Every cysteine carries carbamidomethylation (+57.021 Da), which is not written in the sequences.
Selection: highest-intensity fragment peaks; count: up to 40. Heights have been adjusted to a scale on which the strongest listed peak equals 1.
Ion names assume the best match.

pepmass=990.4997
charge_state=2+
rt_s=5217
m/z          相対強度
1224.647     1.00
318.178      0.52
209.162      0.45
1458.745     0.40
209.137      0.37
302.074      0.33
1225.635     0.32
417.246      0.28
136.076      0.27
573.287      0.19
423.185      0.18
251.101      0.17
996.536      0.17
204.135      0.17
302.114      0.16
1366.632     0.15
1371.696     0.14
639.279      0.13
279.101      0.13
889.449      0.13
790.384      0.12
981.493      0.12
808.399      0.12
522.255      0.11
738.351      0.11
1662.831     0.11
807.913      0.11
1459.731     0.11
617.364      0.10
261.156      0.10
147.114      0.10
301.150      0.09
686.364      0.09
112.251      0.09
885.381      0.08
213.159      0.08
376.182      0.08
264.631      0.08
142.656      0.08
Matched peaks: 147.11: y1 +K, 204.14: y2 +G, 318.18: y3 +N, 417.25: y4 +V, 617.36: y6 +TV, 996.54: y9 +HEL, 1224.65: y11 +PM, 1371.70: y12 +F, 686.36: y12++, 1458.75: y13 +S, 807.91: y15++ +GV, 889.45: y16++ +Y, 423.19: b4, 522.26: b5 +V, 1662.83: b15, 301.15: y3-NH3, 738.35: b7-H2O, 981.49: parent-H2O++, 136.08: immonium Y
First choice: TTYGVSFPMHELTVVNGK
Match confidence: confident, 99%
PTMs: none
Chemical formula: C89H138N22O27S
Share of listed intensity explained: 56%
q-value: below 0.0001
Species: Liquorilactobacillus hordei
Neutral mass: 1978.985 Da

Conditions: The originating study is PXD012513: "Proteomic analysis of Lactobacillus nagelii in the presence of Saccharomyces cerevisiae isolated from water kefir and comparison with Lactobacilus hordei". Conditions of this sample: organism: Liquorilactobacillus hordei; strain: TMW 1.1822; material: whole culture cells; treatment: none (single culture); time: 10 hour; medium: water kefir medium. enzyme=trypsin. Precursors were fragmented using HCD; instrument: Q Exactive HF.